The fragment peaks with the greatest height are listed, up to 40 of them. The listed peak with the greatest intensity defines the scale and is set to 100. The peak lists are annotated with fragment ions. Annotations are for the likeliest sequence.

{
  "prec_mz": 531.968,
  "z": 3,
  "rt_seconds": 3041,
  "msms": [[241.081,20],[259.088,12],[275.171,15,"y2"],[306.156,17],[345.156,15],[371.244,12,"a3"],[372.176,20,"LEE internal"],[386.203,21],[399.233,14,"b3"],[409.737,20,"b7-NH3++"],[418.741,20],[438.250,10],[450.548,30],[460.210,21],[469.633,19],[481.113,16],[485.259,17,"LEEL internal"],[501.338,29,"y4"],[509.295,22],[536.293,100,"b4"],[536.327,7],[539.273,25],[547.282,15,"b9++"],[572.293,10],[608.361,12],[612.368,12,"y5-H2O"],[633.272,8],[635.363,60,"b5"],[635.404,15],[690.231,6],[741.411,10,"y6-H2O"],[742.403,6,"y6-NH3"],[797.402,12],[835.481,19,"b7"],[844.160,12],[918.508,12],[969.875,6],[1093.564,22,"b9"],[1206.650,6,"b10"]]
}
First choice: RLEHVSLEELIQK (almost certain)
Elemental formula: C70H120N20O22
Monoisotopic mass: 1592.8886 Da
Backbone bonds with an ion: 7 of 12
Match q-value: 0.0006
Protein match: Apolipoprotein B (APOB, A0A673Z788)
Observed mass: 1592.882 Da
Order taken from the database: R1-E3, S6-L7, Q12-K13

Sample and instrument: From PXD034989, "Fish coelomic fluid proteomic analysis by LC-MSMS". Protein cleavage by trypsin. Tandem mass spectra were obtained on timsTOF Pro.